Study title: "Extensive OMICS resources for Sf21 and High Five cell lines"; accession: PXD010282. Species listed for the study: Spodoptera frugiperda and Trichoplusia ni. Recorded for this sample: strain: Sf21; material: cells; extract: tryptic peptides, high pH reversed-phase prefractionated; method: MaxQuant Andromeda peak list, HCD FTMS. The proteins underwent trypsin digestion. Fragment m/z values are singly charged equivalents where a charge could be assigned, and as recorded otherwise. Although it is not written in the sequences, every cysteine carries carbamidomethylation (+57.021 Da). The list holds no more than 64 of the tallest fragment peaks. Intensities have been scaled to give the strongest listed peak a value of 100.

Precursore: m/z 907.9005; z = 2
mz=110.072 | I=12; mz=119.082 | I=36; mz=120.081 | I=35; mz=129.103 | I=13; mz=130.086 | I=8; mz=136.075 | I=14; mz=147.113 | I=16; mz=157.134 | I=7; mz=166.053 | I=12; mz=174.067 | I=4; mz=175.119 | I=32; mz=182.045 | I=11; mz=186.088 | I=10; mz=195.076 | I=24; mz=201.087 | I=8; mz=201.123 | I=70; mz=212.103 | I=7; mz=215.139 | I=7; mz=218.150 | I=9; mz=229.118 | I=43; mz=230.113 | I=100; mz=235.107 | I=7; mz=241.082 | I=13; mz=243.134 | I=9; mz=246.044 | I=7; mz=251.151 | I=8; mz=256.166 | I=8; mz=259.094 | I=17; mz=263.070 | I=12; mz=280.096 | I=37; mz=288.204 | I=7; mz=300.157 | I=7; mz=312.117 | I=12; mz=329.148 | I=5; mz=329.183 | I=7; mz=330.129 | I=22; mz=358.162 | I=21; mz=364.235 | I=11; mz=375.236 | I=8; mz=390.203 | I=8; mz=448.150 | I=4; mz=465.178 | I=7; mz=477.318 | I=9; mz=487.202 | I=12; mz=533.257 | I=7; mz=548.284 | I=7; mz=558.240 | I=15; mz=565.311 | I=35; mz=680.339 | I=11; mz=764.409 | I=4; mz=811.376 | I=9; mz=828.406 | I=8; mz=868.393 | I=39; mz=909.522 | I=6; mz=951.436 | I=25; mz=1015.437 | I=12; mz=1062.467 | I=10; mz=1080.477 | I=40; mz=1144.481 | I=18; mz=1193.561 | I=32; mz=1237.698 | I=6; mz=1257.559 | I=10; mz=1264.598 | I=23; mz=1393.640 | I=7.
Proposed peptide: DLEEALEM[Oxidation]GMDW[Trp->Kynurenin]SLR - probable
Mods: oxidation on M8 and oxidation to kynurenine on W12
Calculated mass: 1813.7863 Da
Intensity explained: 48%
Backbone bonds with an ion: 13 of 14
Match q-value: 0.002
Neutral mass: 1813.786 Da
Fragment matches: 175.119 -> y1, 288.204 -> y2, 375.236 -> y3, 565.311 -> y4, 680.339 -> y5, 811.376 -> y6, 868.393 -> y7, 1015.437 -> y8, 1144.481 -> y9, 1257.559 -> y10, 229.118 -> b2, 358.162 -> b3, 487.202 -> b4, 558.240 -> b5, 548.284 -> y4-NH3, 951.436 -> y8-CH4SO, 1080.477 -> y9-CH4SO, 1193.561 -> y10-CH4SO, 1264.598 -> y11-CH4SO, 1393.640 -> y12-CH4SO, 201.123 -> a2, 312.117 -> int EEA-H2O, 330.129 -> int EEA